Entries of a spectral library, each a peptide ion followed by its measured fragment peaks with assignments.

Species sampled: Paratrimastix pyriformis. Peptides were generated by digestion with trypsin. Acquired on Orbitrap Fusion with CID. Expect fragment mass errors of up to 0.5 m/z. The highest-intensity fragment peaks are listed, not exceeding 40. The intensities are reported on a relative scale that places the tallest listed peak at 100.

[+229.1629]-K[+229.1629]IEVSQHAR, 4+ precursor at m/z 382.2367
175.26 : 13 [y1], 192.27 : 11 [y3^2], 246.36 : 26 [y2], 247.27 : 6, 247.93 : 6, 273.47 : 14
276.90 : 5, 294.54 : 5, 300.04 : 7 [y5^2], 305.42 : 5, 339.25 : 8, 348.39 : 6
349.42 : 11 [y6^2], 350.73 : 25, 355.08 : 11, 361.30 : 8, 367.52 : 7, 370.74 : 5
373.61 : 29, 376.34 : 5, 401.47 : 6, 412.84 : 6, 415.48 : 100 [b3^2], 418.39 : 6
424.04 : 5, 427.75 : 9, 451.13 : 14, 457.65 : 18, 464.95 : 53 [b4^2], 473.94 : 5
487.97 : 14, 494.14 : 11, 499.46 : 32 [b5-18^2], 508.32 : 49 [b5^2], 511.30 : 8 [y4], 516.97 : 17
558.52 : 8, 563.50 : 17 [b6-18^2], 572.47 : 41 [b6^2], 598.29 : 6 [y5]
ID confidence: confident